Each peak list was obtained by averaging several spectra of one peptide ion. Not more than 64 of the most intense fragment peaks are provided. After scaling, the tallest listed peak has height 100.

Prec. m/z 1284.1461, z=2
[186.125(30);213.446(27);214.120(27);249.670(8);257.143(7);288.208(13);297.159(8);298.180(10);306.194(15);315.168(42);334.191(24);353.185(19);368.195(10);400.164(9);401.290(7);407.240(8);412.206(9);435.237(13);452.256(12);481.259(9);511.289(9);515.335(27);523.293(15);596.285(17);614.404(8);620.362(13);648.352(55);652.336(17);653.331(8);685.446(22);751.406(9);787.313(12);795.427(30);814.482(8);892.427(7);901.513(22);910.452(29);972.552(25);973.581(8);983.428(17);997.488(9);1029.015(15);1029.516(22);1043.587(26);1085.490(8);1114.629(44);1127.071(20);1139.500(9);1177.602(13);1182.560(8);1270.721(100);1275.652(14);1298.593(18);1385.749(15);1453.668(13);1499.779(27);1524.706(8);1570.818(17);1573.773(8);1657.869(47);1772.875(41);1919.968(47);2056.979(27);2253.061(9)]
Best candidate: (cam)-GVTPVHFDSANDGVAAASEAVNLLR
Confidence: 0.99
Modifications: carbamidomethylation on the N-terminus | Formula: C110H175N33O38 | Matched intensity: 79% | Source protein: Pyruvate kinase II (pykA, P21599) | Position in protein: 422-446 | Residues whose order the peaks leave open: G1-V2, P4-V5, G13-V14, L24-R25
Peak annotations: 186.125 (a2), 214.120 (b2), 288.208 (y2), 297.159 (b3-18), 298.180 (internal-VTP), 315.168 (b3), 334.191 (internal-PVH), 400.164 (internal-HFD), 401.290 (y3), 435.237 (internal-TPVH), 481.259 (internal-PVHF), 511.289 (b5), 515.335 (y4), 596.285 (internal-PVHFD), 614.404 (y5), 620.362 (a6), 648.352 (b6), 685.446 (y6), 795.427 (b7), 814.482 (y7), 892.427 (b8-18), 901.513 (y8), 910.452 (b8), 972.552 (y9), 997.488 (b9), 1029.015 (y20^2), 1029.516 (y20^2+i), 1043.587 (y10), 1114.629 (y11), 1127.071 (y22^2), 1177.602 (y23^2), 1182.560 (b11), 1270.721 (y13), 1275.652 (precursor-17^2), 1385.749 (y14), 1453.668 (b14), 1499.779 (y15), 1524.706 (b15), 1570.818 (y16), 1657.869 (y17), 1772.875 (y18), 1919.968 (y19), 2056.979 (y20)

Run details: Sample origin: Escherichia coli. Fragmentation used: HCD.